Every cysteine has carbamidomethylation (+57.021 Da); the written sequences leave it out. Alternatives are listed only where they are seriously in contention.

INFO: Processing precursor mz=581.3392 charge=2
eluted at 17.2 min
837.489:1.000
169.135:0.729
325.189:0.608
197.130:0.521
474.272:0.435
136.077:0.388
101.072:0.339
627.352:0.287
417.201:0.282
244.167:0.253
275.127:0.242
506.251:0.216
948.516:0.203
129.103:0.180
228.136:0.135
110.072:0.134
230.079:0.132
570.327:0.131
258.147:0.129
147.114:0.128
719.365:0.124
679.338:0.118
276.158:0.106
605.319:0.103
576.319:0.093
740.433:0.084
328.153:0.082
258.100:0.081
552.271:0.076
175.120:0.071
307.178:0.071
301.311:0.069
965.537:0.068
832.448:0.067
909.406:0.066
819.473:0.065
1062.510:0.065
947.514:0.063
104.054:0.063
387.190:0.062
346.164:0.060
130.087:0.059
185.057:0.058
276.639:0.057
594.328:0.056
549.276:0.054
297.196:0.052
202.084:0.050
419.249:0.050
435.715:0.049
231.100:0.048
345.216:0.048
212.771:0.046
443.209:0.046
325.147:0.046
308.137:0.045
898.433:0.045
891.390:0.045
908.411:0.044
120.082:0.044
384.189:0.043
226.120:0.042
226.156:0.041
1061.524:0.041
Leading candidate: PVQPIGPQTPK - 0.99
Monoisotopic mass: 1160.6554 Da
Error: +7.3 ppm
Explained intensity: 61%
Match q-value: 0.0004
Protein's organism: Homo sapiens
Stretches of unproven order: P1-V2, P7-Q8
Annotated peaks:
101.07  Imm-Q
129.10  y1-H2O
130.09  y1-NH3
147.11  y1
169.14  a2
197.13  b2
226.12  int(QP)
226.16  y2-H2O
228.14  int(VQ)
244.17  y2
297.20  a3
307.18  b3-H2O
325.19  b3
345.22  y3
384.19  int(GPQT)
419.25  y8++
474.27  y9-H2O++
570.33  y5
594.33  int(PIGPQT)
627.35  y6
740.43  y7
819.47  y8-H2O
837.49  y8
948.52  y9-NH3
965.54  y9

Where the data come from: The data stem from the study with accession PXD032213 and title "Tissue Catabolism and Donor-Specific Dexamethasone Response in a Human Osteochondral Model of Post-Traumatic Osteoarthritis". Sample source (organism): Homo sapiens. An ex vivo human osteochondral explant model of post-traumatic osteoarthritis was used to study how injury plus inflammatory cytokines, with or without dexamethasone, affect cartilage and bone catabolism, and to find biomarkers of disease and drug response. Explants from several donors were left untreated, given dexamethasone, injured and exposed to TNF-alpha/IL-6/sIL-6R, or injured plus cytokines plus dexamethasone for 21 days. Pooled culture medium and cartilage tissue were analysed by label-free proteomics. Sample conditions: material: explant culture medium; clinical group: normal (Collins grade 0-1); treatment: mechanical injury + TNF-alpha/IL-6/sIL-6R; dose: 60% strain impact; 25 ng/mL TNF-alpha + 50 ng/mL IL-6 + 250 ng/mL sIL-6R; time: pooled medium days 3-21; medium: low-glucose phenol red-free DMEM. Enzyme: trypsin. Acquisition details: instrument Q Exactive HF-X, fragmentation HCD.